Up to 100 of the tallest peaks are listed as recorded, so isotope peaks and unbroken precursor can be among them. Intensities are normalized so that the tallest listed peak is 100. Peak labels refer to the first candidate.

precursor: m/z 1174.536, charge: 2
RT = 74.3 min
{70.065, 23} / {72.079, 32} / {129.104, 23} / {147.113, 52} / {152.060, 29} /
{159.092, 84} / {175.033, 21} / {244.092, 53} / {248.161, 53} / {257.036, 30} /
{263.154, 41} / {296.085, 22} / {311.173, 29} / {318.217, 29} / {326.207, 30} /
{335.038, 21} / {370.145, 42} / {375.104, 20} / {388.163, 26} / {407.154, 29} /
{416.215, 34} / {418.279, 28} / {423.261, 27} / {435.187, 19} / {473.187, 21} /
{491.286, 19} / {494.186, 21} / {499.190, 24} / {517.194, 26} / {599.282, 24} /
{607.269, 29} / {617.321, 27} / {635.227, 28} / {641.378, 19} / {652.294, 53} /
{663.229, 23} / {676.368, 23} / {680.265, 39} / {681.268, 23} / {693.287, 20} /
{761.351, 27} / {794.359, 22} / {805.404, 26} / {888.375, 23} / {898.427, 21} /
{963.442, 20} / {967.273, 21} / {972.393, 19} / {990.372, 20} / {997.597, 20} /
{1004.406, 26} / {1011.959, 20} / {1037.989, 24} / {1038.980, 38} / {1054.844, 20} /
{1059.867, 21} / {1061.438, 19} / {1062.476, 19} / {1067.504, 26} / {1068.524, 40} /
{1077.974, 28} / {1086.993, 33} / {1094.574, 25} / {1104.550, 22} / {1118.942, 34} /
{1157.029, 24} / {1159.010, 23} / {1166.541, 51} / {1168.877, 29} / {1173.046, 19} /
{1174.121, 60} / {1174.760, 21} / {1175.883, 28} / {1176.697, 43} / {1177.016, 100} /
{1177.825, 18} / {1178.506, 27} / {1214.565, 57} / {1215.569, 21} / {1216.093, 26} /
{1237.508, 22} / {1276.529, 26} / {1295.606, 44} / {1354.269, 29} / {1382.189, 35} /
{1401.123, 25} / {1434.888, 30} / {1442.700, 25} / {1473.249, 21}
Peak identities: y1 at 147.113, y2 at 248.161, y5 at 676.368, y6 at 805.404, y8 at 1067.504, y9 at 1214.565, y16 2+ at 1037.989, b3 at 388.163, b4 at 517.194, b5 at 680.265, y9-NH3 2+ at 599.282, b3-H2O at 370.145, b4-H2O at 499.190, b5-NH3 at 663.229, b8-NH3 at 1004.406, internal-NEY at 407.154, internal-SNEY at 494.186, imm(W) at 159.092, b5 M+1 at 681.268, y9 M+1 at 1215.569
Peptide call: WSNEYLNNLFDFEWELTK (secure, 99%)
Elemental formula: C111H150N24O33 | Calculated mass: 2347.0797 Da | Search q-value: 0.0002 | Organism: Pseudomonas putida | Order not fixed by the main ion series: W1-S2, L6-L9, D11-F12, W14-L16

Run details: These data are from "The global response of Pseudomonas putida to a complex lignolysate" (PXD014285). Sample species: Pseudomonas putida KT2440. Cell pellet proteins extracted, quantified by BioRad DC assay, reduced, alkylated, trypsin digested; 20 ug peptides analysed on Agilent 1290 UHPLC coupled to 6550 iFunnel Q-TOF. Sample details: strain: KT2440; material: cell pellet; time: 10 hours. The digest was prepared with trypsin. Run on 6550 iFunnel Q-TOF LC/MS.